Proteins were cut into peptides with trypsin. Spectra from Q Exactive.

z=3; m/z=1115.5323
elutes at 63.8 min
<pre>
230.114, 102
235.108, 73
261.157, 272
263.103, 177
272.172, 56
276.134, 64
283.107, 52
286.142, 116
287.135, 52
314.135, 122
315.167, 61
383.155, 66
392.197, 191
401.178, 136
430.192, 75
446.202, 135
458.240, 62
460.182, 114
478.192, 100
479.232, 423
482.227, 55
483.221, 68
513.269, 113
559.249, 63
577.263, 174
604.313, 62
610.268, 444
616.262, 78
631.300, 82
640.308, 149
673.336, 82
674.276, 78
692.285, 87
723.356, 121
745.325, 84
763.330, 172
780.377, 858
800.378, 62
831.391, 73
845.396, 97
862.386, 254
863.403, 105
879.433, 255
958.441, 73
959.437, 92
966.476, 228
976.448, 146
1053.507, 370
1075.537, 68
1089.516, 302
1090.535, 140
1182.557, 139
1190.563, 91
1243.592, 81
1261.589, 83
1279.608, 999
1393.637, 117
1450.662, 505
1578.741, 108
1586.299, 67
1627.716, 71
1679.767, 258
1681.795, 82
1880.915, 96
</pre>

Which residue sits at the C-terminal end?
It is lysine (K).

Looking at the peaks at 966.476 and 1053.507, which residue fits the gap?
Observed difference: 87.031. Matching residue: serine (S). Residue mass: 87.032.

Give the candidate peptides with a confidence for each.
FDSQVDAVNITFQSITQGNPESSVGLMSMGGK [99%]

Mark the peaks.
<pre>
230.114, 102 internal TQ
235.108, 73 a2
261.157, 272 y3
263.103, 177 b2
272.172, 56 n/a
276.134, 64 internal FQ
283.107, 52 n/a
286.142, 116 internal VDA
287.135, 52 internal TQG
314.135, 122 internal PES
315.167, 61 internal SQV
383.155, 66 n/a
392.197, 191 y4
401.178, 136 internal TQGN
430.192, 75 internal DSQV
446.202, 135 n/a
458.240, 62 n/a
460.182, 114 b4-H2O
478.192, 100 b4
479.232, 423 y5
482.227, 55 n/a
483.221, 68 n/a
513.269, 113 n/a
559.249, 63 b5-H2O
577.263, 174 b5
604.313, 62 n/a
610.268, 444 y6
616.262, 78 n/a
631.300, 82 y13-H2O 2+
640.308, 149 y13 2+
673.336, 82 n/a
674.276, 78 b6-H2O
692.285, 87 b6
723.356, 121 y7
745.325, 84 b7-H2O
763.330, 172 b7
780.377, 858 y8
800.378, 62 n/a
831.391, 73 y17-H2O 2+
845.396, 97 n/a
862.386, 254 b8
863.403, 105 n/a
879.433, 255 y9
958.441, 73 b9-H2O
959.437, 92 n/a
966.476, 228 y10
976.448, 146 b9
1053.507, 370 y11
1075.537, 68 n/a
1089.516, 302 b10
1090.535, 140 n/a
1182.557, 139 y12
1190.563, 91 b11
1243.592, 81 n/a
1261.589, 83 y13-H2O
1279.608, 999 y13
1393.637, 117 y14
1450.662, 505 y15
1578.741, 108 y16
1586.299, 67 n/a
1627.716, 71 n/a
1679.767, 258 y17
1681.795, 82 n/a
1880.915, 96 n/a
</pre>

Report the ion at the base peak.
m/z 1279.608: y13, the last 13 residues (PESSVGLMSMGGK), charge 1+.